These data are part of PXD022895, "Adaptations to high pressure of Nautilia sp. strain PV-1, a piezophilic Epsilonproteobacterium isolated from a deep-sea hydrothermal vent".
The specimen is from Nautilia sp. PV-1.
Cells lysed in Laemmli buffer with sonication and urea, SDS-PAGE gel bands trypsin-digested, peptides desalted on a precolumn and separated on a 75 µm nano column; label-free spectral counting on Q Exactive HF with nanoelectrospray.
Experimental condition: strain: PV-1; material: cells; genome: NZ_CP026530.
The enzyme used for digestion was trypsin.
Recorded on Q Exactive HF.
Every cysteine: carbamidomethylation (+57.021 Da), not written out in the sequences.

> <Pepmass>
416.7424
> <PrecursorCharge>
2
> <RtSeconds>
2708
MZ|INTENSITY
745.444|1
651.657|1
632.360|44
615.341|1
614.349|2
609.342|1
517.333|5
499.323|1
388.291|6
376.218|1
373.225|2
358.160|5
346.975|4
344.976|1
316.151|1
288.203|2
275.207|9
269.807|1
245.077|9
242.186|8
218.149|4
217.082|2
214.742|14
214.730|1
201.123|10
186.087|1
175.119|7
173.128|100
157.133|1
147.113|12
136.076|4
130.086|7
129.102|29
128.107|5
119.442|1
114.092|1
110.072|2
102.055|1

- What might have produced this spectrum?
  SIDELKK - very likely

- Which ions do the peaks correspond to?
  147.113: y1
275.207: y2
388.291: y3
517.333: y4
632.360: y5
745.444: y6
373.225: y6^2
201.123: b2
316.151: b3
129.102: y1-H2O
130.086: y1-NH3
499.323: y4-H2O
614.349: y5-H2O
173.128: a2
217.082: internal DE-CO
242.186: internal LK
245.077: internal DE
358.160: internal IDE
102.055: E immonium